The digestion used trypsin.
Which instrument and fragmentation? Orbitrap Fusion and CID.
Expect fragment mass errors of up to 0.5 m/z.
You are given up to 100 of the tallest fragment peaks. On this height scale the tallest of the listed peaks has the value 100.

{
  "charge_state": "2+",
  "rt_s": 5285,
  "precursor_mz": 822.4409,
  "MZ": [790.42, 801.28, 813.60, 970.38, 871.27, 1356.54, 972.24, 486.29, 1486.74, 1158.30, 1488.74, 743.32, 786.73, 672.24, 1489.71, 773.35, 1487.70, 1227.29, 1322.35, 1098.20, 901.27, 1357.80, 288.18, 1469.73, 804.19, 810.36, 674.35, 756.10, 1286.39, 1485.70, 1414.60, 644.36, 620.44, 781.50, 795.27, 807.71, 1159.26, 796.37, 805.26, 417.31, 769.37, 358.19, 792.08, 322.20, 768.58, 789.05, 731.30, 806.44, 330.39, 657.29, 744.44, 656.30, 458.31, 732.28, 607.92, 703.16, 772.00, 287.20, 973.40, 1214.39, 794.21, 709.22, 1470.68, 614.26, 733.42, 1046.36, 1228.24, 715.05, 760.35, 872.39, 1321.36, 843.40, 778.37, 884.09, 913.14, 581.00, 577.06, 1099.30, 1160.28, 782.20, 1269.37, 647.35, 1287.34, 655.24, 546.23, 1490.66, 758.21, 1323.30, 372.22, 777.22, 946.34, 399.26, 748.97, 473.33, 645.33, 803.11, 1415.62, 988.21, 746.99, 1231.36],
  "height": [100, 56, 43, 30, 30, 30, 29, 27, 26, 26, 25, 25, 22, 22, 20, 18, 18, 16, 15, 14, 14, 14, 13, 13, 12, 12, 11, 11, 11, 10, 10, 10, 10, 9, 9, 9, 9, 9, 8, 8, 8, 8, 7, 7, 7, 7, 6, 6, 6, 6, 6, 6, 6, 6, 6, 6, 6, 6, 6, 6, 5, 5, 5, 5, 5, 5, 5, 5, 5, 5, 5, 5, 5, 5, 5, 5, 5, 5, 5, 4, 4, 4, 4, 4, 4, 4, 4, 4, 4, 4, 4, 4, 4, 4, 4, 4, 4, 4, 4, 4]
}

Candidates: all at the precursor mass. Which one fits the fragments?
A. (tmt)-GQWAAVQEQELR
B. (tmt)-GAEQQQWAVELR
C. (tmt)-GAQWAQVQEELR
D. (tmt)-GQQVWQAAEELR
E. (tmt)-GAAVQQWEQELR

Chosen: C ((tmt)-GAQWAQVQEELR). Matching b and y ions: 15 for A, 13 for B, 21 for C, 9 for D and 15 for E.

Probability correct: 99%
Annotated peaks: 813.60 (parent-H2O^2+) | 970.38 (b(7)) | 871.27 (b(6)) | 1356.54 (b(10)) | 972.24 (y(8)) | 486.29 (b(3)) | 1158.30 (y(9)) | 743.32 (b(5)) | 672.24 (b(4)) | 773.35 (y(6)) | 1227.29 (b(9)) | 901.27 (y(7)) | 1357.80 (y(11)) | 288.18 (y(2)) | 1469.73 (b(11)) | 674.35 (y(5)) | 1286.39 (y(10)) | 1159.26 (y(9) isotope) | 417.31 (y(3)) | 358.19 (b(2)) | 657.29 (y(5)-NH3) | 744.44 (b(5) isotope) | 656.30 (y(5)-H2O) | 458.31 (a(3)) | 287.20 (b(1)) | 973.40 (y(8) isotope) | 1470.68 (b(11) isotope) | 1228.24 (b(9) isotope) | 872.39 (b(6) isotope) | 1287.34 (y(10) isotope) | 655.24 (b(4)-NH3) | 546.23 (y(4))